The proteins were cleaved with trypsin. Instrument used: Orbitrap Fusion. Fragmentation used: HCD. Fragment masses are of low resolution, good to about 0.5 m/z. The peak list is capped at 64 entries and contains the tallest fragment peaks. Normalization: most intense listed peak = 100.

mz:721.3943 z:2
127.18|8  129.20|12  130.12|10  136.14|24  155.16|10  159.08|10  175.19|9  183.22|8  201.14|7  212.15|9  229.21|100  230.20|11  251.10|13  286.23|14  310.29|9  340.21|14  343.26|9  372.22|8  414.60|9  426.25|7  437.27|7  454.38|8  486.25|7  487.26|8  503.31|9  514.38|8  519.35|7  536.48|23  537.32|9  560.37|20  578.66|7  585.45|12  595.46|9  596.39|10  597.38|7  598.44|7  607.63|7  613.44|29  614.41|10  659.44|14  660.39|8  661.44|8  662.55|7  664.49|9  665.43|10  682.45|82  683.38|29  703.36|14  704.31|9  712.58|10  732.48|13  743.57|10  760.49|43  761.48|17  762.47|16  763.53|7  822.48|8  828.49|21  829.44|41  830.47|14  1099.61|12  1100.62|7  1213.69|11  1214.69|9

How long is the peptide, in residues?
15 residues long.

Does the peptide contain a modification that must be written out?
No, nothing to report.

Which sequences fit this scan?
  KLNSAVFPGGQGGPL | 99%

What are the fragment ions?
229.21 [y2+], 682.45 [y8+], 760.49 [b7+], 829.44 [y9+], 613.44 [b6+], 683.38 [y8+ isotope], 761.48 [b7+ isotope], 286.23 [y3+], 830.47 [y9+ isotope], 732.48 [a7+], 585.45 [y7+ or a6+], 1099.61 [b11+], 1213.69 [b13+], 614.41 [b6+ isotope], 596.39 [b6-NH3+], 712.58 [prec-H2O++], 343.26 [y4+], 212.15 [y2-NH3+], 595.46 [b6-H2O+], 1214.69 [b13+ isotope], 514.38 [b5+], 426.25 [b4-NH3+], 1100.62 [b11+ isotope]

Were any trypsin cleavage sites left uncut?
n = 1; after K1.

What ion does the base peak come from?
m/z 229.21: y2+, the last 2 residues (PL), charge 1+.

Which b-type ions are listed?
b5, b6, b7, b11 and b13.

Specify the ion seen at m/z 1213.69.
The peak at m/z 1213.69 belongs to b13+, i.e. the first 13 residues (KLNSAVFPGGQGG), charge 1+.